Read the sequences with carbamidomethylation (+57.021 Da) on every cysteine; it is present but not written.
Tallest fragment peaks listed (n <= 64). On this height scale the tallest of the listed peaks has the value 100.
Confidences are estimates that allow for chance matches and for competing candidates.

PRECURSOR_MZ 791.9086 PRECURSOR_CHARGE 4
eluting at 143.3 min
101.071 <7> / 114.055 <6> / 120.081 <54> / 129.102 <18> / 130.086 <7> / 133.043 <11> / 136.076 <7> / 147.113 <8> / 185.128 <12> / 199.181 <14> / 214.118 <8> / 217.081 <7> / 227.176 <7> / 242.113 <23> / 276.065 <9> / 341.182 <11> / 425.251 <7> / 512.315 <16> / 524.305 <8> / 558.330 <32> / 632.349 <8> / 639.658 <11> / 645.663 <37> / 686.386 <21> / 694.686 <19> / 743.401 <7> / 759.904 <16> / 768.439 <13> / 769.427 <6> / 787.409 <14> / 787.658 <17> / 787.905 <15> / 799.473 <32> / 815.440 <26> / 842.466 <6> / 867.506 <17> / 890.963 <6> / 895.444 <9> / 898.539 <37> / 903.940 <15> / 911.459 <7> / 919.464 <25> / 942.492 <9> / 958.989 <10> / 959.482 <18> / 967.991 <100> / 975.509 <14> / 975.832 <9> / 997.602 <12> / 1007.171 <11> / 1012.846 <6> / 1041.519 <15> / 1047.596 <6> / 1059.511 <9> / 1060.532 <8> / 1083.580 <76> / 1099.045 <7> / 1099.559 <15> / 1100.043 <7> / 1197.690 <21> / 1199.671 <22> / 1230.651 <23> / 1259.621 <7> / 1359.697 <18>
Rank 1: (+42.01)-AQVLRGTVTDFPGFDERADAETLRKAMK
Posterior probability: 90%
Monoisotopic mass: 3163.6084 Da; Mass error: -1.0 ppm; Explained intensity: 59%; Bonds covered: 13 of 27; Protein: Annexin A5 (ANXA5, P08758); Position in protein: 2-29; Species: Homo sapiens; Order not shown by the fragments: L4-T7, F14-D15, E16-D19, A20-M27
Explained peaks:
967.991,y17^2
1083.580,b10
120.081,Imm-F
645.663,y17^3
919.464,y16^2
242.113,b2
1230.651,b11
686.386,y12-H2O^2
694.686,y18^3
959.482,y17-NH3^2
129.102,y1-H2O
867.506,b8
787.658,precursor-NH3^4
759.904,y13^2
787.905,precursor-NH3^4 M+1
1041.519,y18^2
787.409,precursor-H2O^4
768.439,b7
341.182,b3
958.989,y17-H2O^2
1059.511,b19^2
214.118,a2
524.305,y9^2
147.113,y1
425.251,b8-H2O^2
101.071,Imm-Q
130.086,y1-NH3
217.081,internal TD
1099.045,y19^2
114.055,b1
890.963,y15^2
1047.596,y9

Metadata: Sampled organism(s): Homo sapiens. Proteome characterization of gland-confined prostate tumors and adjacent non-malignant prostate tissue from formalin-fixed paraffin-embedded radical prostatectomy specimens. Each tissue extract was quantified against a super-SILAC spike-in standard and fractionated by strong anion exchange into six fractions. This part of the dataset holds six tissue samples. Sample details: material: FFPE prostate tissue; extract: whole cell protein extract; method: super-SILAC spike-in, SAX fractionation, Q Exactive. Protease used: trypsin. Fragmentation | HCD.